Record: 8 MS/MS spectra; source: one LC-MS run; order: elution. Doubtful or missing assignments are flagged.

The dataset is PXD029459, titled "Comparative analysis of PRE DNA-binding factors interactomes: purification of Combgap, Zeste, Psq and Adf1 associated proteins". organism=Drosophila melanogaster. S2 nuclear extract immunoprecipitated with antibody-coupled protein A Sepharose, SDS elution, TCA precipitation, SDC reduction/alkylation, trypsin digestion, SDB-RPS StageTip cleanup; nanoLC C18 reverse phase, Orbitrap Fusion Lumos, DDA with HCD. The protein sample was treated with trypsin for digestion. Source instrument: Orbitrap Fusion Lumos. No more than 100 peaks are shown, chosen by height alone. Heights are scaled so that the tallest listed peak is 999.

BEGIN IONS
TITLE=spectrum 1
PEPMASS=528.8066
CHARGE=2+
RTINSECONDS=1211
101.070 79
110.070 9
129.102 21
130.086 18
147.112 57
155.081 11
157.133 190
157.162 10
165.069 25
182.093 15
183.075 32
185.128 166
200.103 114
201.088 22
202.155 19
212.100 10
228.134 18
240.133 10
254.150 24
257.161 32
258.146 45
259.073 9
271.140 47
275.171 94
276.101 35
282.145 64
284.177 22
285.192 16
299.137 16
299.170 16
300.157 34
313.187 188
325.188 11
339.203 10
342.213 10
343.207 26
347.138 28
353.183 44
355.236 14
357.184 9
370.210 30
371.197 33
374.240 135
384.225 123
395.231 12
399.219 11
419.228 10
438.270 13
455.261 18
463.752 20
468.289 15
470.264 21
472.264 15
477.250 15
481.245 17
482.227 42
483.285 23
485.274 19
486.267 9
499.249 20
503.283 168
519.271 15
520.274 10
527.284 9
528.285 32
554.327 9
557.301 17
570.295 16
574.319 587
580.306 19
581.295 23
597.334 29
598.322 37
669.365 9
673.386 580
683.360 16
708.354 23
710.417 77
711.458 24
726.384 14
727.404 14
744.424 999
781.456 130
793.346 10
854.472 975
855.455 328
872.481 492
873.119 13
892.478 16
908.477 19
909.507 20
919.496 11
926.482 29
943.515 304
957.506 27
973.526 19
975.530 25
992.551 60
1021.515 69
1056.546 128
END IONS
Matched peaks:
147.11 → y1
275.17 → y2
374.24 → y3
503.28 → y4
574.32 → y5
673.39 → y6
744.42 → y7
872.48 → y8
943.52 → y9
472.26 → y9^2
185.13 → b2
313.19 → b3
384.23 → b4
554.33 → b6
129.10 → y1-H2O
130.09 → y1-NH3
257.16 → y2-H2O
258.15 → y2-NH3
485.27 → y4-H2O
727.40 → y7-NH3
854.47 → y8-H2O
855.46 → y8-NH3
926.48 → y9-NH3
463.75 → y9-NH3^2
892.48 → b9-H2O
157.13 → a2
285.19 → a3
183.08 → int AE-H2O
200.10 → int AQ
201.09 → int AE
228.13 → int VQ
271.14 → int AQA
282.15 → int VAE-H2O
299.17 → int QAV
300.16 → int VAE
370.21 → int AQAV
101.07 → imm(Q)
Possible identities:
#1 LAQAVAEVQK (99%)
Mods: none
Chemical formula: C46H81N13O15
Theoretical neutral mass: 1055.5975 Da
Precursor mass error: +1.1 ppm
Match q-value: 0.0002
Precursor neutral mass: 1055.599 Da

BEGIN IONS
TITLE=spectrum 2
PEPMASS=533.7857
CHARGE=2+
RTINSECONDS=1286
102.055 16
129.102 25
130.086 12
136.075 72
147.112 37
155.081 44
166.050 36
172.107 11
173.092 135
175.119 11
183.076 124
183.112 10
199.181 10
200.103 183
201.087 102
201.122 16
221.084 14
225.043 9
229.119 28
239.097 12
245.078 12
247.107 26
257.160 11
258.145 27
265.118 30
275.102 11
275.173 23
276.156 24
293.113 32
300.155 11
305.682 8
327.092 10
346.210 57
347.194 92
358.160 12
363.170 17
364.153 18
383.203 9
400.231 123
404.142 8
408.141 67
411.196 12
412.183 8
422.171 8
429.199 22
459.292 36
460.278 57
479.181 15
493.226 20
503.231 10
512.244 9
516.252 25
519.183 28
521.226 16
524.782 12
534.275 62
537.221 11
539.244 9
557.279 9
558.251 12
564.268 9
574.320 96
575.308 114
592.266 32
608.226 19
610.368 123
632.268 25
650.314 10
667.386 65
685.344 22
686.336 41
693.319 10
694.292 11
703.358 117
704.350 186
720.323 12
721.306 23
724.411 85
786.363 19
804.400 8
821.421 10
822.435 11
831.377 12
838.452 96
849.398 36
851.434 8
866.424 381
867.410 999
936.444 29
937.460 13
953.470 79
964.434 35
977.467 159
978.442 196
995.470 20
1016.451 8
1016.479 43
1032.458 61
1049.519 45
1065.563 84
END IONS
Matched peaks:
175.12 → y1
400.23 → y3
610.37 → y5
667.39 → y6
724.41 → y7
838.45 → y8
953.47 → y9
229.12 → b2
383.20 → y3-NH3
821.42 → y8-NH3
936.44 → y9-NH3
650.31 → b7-NH3
201.12 → a2
524.78 → precursor-H2O^2
Possible identities:
#1 LDNGGPLPQR (90%)
Mods: none
Chemical formula: C45H75N15O15
Theoretical neutral mass: 1065.5567 Da
Precursor mass error: +0.1 ppm
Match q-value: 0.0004
Precursor neutral mass: 1065.557 Da

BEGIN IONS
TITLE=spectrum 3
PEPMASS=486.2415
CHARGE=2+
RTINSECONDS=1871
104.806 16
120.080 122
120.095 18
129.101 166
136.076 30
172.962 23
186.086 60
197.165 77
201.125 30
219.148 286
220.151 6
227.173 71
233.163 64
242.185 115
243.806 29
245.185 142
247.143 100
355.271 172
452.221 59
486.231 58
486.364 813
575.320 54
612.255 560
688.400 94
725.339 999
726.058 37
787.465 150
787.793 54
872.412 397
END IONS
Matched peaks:
452.22 → y3
612.26 → y4
725.34 → y5
872.41 → y6
247.14 → b2
219.15 → a2
120.08 → imm(F)
136.08 → imm(Y)
220.15 → a2 13C
Possible identities:
#1 VFIC[Carbamidomethyl]NYR (98%)
Mods: carbamidomethylation on C4
Chemical formula: C44H66N12O11S
Theoretical neutral mass: 970.4695 Da
Precursor mass error: -1.1 ppm
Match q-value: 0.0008
Precursor neutral mass: 970.468 Da

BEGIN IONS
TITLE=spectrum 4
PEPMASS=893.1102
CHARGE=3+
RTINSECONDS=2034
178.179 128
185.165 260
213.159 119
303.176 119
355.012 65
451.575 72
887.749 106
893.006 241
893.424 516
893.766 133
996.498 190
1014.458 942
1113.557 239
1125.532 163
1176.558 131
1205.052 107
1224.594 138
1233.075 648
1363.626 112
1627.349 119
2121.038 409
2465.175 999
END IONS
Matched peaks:
303.18 → y2
1014.46 → y10
996.50 → y20^2
2121.04 → y21
1125.53 → y22^2
2465.18 → y25
1233.08 → y25^2
213.16 → b2
1224.59 → y25-NH3^2
185.17 → a2
Possible identities:
#1 IVGGTEEGSQVTVGHIVPGGAADQDQR (60%)
#2 anything else (40%)
Precursor neutral mass: 2676.309 Da

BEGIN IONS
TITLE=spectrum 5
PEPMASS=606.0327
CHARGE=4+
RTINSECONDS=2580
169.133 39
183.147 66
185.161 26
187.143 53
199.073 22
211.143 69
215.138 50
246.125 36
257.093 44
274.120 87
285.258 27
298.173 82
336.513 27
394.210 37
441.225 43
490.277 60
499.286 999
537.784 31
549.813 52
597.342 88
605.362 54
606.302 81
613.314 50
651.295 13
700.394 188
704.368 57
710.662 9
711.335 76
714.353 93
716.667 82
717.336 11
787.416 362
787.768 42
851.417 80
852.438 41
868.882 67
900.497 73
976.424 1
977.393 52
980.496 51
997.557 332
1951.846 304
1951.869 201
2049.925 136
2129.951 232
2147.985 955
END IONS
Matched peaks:
613.31 → y5
714.35 → y6
851.42 → y7
868.88 → y14^2
1951.87 → y16
976.42 → y16^2
651.30 → y16^3
2147.99 → y18
716.67 → y18^3
274.12 → b2
2129.95 → y18-H2O
246.13 → a2
Possible identities:
#1 LC[Carbamidomethyl]PVSQYHDDQNLHTSFFGR (90%)
Mods: carbamidomethylation on C2
Chemical formula: C106H153N31O33S
Theoretical neutral mass: 2420.0968 Da
Precursor mass error: +2.0 ppm
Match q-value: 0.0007
Precursor neutral mass: 2420.102 Da

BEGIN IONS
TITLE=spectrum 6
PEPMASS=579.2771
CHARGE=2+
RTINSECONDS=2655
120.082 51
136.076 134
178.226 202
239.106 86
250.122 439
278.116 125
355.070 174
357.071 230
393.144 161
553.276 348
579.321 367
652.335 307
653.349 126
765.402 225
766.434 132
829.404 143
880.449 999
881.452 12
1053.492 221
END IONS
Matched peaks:
652.34 → y6
880.45 → y8
278.12 → b2
393.14 → b3
250.12 → a2
120.08 → imm(F)
136.08 → imm(Y)
881.45 → y8 13C
Possible identities:
#1 NYDLVGDSFK (90%)
Mods: none
Chemical formula: C52H76N12O18
Theoretical neutral mass: 1156.5401 Da
Precursor mass error: -0.4 ppm
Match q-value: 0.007
Precursor neutral mass: 1156.540 Da

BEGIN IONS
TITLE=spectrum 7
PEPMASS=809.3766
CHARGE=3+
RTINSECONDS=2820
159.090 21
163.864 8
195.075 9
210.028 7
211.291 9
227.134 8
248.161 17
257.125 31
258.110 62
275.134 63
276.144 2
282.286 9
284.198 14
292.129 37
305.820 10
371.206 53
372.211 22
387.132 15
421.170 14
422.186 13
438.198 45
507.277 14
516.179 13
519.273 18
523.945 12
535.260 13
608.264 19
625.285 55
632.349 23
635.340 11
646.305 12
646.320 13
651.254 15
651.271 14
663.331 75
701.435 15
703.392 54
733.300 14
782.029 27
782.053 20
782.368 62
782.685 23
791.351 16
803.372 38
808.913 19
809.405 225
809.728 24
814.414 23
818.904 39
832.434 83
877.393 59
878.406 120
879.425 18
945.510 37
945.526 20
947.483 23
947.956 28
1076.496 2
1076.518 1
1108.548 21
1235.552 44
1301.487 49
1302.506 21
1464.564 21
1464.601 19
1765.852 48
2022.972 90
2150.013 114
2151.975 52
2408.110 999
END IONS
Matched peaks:
248.16 → y2
519.27 → y5
632.35 → y6
703.39 → y7
832.43 → y8
945.53 → y9
818.90 → y14^2
1765.85 → y15
2022.97 → y17
814.41 → y8-H2O
387.13 → b3-NH3
516.18 → b4-NH3
1301.49 → b10-NH3
651.25 → b10-NH3^2
1464.56 → b11-NH3
803.37 → precursor-H2O^3
Possible identities:
#1 QM[Oxidation]QEQEQRDEYLEAIGDVTK (90%)
Mods: oxidation on M2
Chemical formula: C100H160N28O40S
Theoretical neutral mass: 2425.1067 Da
Precursor mass error: +0.5 ppm
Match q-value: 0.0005
Precursor neutral mass: 2425.108 Da

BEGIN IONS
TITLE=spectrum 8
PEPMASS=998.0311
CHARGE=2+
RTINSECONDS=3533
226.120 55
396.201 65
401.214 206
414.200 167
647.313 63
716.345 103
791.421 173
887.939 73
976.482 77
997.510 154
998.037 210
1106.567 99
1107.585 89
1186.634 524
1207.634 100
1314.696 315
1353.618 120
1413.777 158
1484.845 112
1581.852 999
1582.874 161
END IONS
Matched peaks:
401.21 → y3
716.35 → y6
1186.63 → y10
1314.70 → y11
1413.78 → y12
1581.85 → y14
791.42 → y14^2
414.20 → b4
Possible identities:
#1 SPQTPAVQPIFITVDPER (90%)
Mods: none
Chemical formula: C90H143N23O28
Theoretical neutral mass: 1994.0473 Da
Precursor mass error: +0.2 ppm
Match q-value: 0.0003
Precursor neutral mass: 1994.048 Da